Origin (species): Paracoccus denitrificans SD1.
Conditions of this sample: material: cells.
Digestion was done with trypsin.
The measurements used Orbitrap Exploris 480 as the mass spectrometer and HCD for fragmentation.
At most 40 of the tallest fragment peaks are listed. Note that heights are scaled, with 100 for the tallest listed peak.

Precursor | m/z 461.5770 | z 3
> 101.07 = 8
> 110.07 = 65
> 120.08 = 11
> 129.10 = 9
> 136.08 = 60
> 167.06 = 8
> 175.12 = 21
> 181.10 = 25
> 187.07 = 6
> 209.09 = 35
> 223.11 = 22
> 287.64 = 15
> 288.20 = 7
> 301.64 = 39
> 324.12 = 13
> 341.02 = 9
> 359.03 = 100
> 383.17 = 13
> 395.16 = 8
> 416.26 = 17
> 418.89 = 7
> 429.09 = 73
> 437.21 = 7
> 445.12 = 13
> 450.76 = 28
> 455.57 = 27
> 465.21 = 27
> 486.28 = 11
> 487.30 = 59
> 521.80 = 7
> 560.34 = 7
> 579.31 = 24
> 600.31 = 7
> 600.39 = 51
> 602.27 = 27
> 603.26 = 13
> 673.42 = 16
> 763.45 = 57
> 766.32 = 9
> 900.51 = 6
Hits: {"QPDAAHYLAQLR": "near certain"}
Modifications: none; Formula: C61H95N19O18; Calculated mass: 1381.7102 Da; Mass error: -0.8 ppm; Matched intensity: 66%; Cleavages seen: 11 of 11; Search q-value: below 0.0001; Protein match: WYL domain-containing protein (Pden_2085, A1B3T3); Order not fixed by the main ion series: none
Fragment ions:
imm. H 110.07
imm. Y 136.08
y4 487.30
y6 763.45
y5 600.39
b6-18(2+) 301.64
b2-17 209.09
y7(2+) 450.76
p-18(3+) 455.57
b6-18 602.27
b5-18 465.21
y10(2+) 579.31
y1 175.12
y3 416.26
b3-17 324.12
b7-18(2+) 383.17
y8(2+) 486.28
b7-17 766.32
int(DAAH) 395.16
a1 101.07
y11(3+) 418.89
y9(2+) 521.80
y2 288.20
int(DA) 187.07
y7 900.51